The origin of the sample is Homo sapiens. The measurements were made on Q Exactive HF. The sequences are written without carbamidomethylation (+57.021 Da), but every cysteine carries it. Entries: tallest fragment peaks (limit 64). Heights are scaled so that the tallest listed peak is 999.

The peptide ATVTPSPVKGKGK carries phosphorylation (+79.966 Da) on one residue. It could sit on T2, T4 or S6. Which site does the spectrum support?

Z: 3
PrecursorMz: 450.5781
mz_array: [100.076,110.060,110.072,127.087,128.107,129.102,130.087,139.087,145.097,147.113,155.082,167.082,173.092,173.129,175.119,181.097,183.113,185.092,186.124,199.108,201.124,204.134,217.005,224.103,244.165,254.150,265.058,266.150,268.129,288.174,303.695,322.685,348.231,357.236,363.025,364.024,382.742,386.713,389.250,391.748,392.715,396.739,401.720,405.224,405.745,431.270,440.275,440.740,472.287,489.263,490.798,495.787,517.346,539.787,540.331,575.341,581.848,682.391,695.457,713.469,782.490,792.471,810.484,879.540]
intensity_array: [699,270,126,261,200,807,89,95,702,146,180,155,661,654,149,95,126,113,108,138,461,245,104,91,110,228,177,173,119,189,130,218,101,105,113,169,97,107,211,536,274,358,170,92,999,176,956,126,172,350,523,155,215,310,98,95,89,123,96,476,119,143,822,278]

Looking at y8++ at 440.740 and y9++ at 489.263, the match is with S6, not with T4. The modification must be on S6, not on T2, to fit b2 at 173.092, y9++ at 489.263 and y10++ at 539.787. The site is S6: ATVTPS(+79.97)PVKGKGK.

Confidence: 0.99
Fragment assignments:
147.113 y1
204.134 y2
389.250 y4
517.346 y5
713.469 y7
357.236 y7++
440.740 y8++
489.263 y9++
539.787 y10++
173.092 b2
129.102 y1-H2O
130.087 y1-NH3
186.124 y2-H2O
782.490 y8-H3PO4
391.748 y8-H3PO4++
879.540 y9-H3PO4
440.275 y9-H3PO4++
490.798 y10-H3PO4++
540.331 y11-H3PO4++
155.082 b2-H2O
254.150 b3-H2O
145.097 a2
244.165 a3